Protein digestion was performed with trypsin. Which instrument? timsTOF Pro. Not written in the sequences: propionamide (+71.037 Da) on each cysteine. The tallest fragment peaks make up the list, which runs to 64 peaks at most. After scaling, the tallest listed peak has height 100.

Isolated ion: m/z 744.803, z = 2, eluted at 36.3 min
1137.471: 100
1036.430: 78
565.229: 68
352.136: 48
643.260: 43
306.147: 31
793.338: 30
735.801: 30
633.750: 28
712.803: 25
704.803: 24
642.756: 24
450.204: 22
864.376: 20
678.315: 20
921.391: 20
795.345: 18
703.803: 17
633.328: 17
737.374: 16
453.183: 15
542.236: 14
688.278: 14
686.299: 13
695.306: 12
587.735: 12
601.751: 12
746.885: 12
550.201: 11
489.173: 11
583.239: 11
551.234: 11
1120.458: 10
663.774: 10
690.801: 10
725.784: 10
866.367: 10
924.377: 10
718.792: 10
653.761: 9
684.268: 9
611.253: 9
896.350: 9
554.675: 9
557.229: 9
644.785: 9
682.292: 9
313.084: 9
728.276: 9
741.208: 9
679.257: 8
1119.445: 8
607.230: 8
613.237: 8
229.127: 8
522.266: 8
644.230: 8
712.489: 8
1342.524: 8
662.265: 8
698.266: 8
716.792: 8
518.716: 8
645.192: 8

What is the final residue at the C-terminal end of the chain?
K (lysine).

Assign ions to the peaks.
ion	m/z
b3	352.14
y3	450.20
b4	453.18
y9^2	518.72
b5-H2O	550.20
y4	565.23
y11-H2O^2	633.75
y11^2	642.76
y5	678.32
prec-CH4SO^2	712.80
prec-H2O^2	735.80
y6	793.34
y7	864.38
y8	921.39
b9	924.38
y9	1036.43
y10-H2O	1119.45
y10-NH3	1120.46
y10	1137.47

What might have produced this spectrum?
GFM[Oxidation]TN[Deamidated]GADIDECK
Estimated probability: 99%

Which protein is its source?
Fibrillin-1 (FBN1, P35555), residues 2395 to 2407.

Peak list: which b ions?
b3, b4 and b9.